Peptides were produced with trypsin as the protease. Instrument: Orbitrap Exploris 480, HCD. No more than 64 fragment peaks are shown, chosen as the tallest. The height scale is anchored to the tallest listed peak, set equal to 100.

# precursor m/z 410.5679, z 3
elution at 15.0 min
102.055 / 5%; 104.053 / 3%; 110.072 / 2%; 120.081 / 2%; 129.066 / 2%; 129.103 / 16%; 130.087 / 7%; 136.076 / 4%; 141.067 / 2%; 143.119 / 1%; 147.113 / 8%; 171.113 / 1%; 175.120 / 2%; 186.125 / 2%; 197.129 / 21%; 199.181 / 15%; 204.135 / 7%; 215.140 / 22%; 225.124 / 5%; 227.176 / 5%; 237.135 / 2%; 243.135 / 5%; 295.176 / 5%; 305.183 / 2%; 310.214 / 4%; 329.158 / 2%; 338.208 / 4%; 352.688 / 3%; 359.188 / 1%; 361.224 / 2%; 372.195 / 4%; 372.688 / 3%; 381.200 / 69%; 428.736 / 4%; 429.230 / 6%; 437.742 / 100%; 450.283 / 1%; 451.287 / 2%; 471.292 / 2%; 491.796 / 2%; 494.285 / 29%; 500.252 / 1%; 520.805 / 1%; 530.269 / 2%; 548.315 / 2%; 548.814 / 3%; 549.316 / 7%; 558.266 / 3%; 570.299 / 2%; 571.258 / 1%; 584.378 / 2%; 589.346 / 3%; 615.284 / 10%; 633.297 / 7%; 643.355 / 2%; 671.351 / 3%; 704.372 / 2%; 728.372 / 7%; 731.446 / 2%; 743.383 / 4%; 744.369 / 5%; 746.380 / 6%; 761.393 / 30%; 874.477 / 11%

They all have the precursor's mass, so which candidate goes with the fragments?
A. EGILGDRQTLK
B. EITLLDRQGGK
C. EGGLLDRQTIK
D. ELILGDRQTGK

It is D, ELILGDRQTGK. b and y ions matched to peaks: 1 for A, 4 for B, 1 for C and 13 for D.

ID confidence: firm, 99%
Assigned peaks:
102.06 → a1
129.10 → y1-H2O
130.09 → y1-NH3
143.12 → internal-LG-CO
147.11 → y1
171.11 → internal-LG
186.13 → y2-H2O
199.18 → internal-LI-CO
204.14 → y2
215.14 → a2
225.12 → b2-H2O
227.18 → internal-LI
243.14 → b2
295.18 → y5(2+)
305.18 → y3
329.16 → internal-GDR
338.21 → b3-H2O
352.69 → y6(2+)
372.20 → y7-H2O(2+)
372.69 → y7-NH3(2+)
381.20 → y7(2+)
428.74 → y8-H2O(2+)
429.23 → y8-NH3(2+)
437.74 → y8(2+)
494.29 → y9(2+)
589.35 → y5
704.37 → y6
743.38 → y7-H2O
744.37 → y7-NH3
761.39 → y7
874.48 → y8